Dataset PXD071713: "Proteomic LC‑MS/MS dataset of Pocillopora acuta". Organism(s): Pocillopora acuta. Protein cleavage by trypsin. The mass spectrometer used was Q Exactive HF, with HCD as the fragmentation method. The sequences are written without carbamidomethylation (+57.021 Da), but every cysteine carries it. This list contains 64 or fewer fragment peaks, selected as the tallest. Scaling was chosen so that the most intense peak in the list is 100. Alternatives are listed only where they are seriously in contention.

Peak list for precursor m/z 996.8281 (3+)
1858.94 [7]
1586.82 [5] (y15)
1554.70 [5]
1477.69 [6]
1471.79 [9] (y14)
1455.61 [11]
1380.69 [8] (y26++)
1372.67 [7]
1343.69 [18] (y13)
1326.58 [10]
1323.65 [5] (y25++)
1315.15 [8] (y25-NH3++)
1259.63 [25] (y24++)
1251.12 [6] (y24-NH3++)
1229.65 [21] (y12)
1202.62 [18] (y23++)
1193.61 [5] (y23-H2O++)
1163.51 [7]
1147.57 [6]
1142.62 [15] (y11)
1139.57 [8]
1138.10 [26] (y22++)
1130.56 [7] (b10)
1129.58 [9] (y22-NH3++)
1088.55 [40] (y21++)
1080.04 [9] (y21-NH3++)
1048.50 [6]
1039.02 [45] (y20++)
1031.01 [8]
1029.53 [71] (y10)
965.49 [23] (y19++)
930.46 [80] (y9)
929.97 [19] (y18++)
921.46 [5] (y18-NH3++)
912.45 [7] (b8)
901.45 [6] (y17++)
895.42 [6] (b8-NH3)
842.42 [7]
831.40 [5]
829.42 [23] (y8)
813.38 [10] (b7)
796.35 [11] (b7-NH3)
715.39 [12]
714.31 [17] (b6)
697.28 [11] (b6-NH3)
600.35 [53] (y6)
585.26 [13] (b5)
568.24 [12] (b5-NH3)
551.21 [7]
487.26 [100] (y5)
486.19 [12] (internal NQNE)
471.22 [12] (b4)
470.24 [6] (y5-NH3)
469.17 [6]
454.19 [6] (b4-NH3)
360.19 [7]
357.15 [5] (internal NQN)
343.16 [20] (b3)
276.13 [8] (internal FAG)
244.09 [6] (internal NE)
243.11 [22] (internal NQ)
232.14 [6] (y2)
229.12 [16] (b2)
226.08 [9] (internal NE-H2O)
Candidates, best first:
  DINQNEVVFAGNTDKNSIVTNDIPSAGR 0.99
Modified residues: none
Formula: C125H202N38O47
Calculated mass: 2987.4585 Da
Mass error: +1.3 ppm
Bond coverage: 21 of 27
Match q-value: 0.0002
Precursor neutral mass: 2987.462 Da
Stretches of unproven order: D1-I2, N12-T13, N21-D22, P24-A26, G27-R28